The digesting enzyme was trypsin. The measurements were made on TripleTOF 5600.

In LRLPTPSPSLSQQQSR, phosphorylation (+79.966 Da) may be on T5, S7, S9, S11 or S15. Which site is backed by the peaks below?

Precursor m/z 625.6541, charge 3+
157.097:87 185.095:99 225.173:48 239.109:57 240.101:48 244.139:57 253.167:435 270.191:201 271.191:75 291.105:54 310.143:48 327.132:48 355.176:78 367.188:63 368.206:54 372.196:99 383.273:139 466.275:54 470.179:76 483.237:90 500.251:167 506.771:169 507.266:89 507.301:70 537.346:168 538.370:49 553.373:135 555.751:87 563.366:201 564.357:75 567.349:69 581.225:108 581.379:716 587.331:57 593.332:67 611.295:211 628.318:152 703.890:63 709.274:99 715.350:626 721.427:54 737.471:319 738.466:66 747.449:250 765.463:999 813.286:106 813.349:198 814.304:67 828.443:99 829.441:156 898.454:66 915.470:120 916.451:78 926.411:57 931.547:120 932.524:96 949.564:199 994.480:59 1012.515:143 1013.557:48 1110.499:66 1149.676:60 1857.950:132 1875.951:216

The location is S15: LRLPTPSPSLSQQQS(ph)R. S15 accounts for y3 at 470.179 and b11 at 1149.676, which S11 cannot do. The observation of y3 at 470.179, b9 at 949.564 and b11 at 1149.676 is consistent with S15 and inconsistent with S9. S15 fits y9++ at 555.751, b7 at 765.463 and b9 at 949.564; the alternative, S7, fails to.

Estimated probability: 99%
Peak identities:
* 470.179 = y3
* 926.411 = y7
* 1110.499 = y9
* 555.751 = y9++
* 270.191 = b2
* 383.273 = b3
* 581.379 = b5
* 765.463 = b7
* 949.564 = b9
* 1149.676 = b11
* 244.139 = y2-H3PO4
* 372.196 = y3-H3PO4
* 500.251 = y4-H3PO4
* 291.105 = y4-NH3++
* 628.318 = y5-H3PO4
* 709.274 = y5-NH3
* 715.350 = y6-H3PO4
* 828.443 = y7-H3PO4
* 915.470 = y8-H3PO4
* 1012.515 = y9-H3PO4
* 506.771 = y9-H3PO4++
* 253.167 = b2-NH3
* 563.366 = b5-H2O
* 564.357 = b5-NH3
* 747.449 = b7-H2O
* 931.547 = b9-H2O
* 932.524 = b9-NH3
* 466.275 = b9-H2O++
* 737.471 = a7